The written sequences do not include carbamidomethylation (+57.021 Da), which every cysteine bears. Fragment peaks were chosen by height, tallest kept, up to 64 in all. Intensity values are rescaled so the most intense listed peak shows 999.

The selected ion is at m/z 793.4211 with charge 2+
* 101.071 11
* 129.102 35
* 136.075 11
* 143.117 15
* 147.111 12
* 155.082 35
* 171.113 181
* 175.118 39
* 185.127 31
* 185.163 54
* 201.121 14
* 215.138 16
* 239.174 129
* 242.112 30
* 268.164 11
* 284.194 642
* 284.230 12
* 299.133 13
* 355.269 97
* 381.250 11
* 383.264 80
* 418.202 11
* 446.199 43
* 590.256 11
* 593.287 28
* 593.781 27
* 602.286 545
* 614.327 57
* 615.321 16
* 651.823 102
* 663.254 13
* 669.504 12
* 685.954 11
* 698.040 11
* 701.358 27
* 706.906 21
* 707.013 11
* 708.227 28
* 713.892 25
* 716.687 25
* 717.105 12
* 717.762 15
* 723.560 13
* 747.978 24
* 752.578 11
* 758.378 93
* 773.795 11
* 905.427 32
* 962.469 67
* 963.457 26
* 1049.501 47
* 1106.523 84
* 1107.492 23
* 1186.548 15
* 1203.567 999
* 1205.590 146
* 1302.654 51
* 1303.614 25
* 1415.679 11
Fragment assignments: 175.118 = y1 +R, 614.327 = y5, 701.358 = y6 +S, 758.378 = y7 +G, 962.469 = y9 +GF, 1049.501 = y10 +S, 1106.523 = y11 +G, 1203.567 = y12 +P, 602.286 = y12(2+), 1302.654 = y13 +V, 651.823 = y13(2+), 171.113 = b2 +VA, 284.194 = b3 +I, 383.264 = b4 +V, 1186.548 = y12-NH3, 593.287 = y12-H2O(2+), 593.781 = y12-NH3(2+), 143.117 = a2, 355.269 = a4, 155.082 = internal PG, 185.127 = internal AI, 242.112 = internal PGS, 299.133 = internal PGSG, 381.250 = internal AIVP
Ranking:
- VAIVPGSGFGSPENVR, 99%
PTMs: none; Chemical formula: C70H112N20O22; Mass error: +1.0 ppm; Explained intensity: 79%; Cleavages seen: 10 of 15; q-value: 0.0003; Source protein: Aspartate aminotransferase (aspB, P53001); Organism: Bacillus subtilis

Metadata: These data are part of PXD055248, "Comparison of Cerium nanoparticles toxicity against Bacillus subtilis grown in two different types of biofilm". Material from Bacillus subtilis was analysed. The study compares the proteome of Bacillus subtilis grown in two biofilm modes, pellicle biofilm and swarming, and the bacterial response to cerium oxide and SiO2 nanoparticles at high and low concentrations in each mode. Shotgun proteomics was used to find differences linked to growth mode, such as sporulation, and to nanoparticle exposure, such as iron homeostasis. Sample conditions: strain: NCIB3610. The enzyme used for digestion was trypsin. MS used: Q Exactive.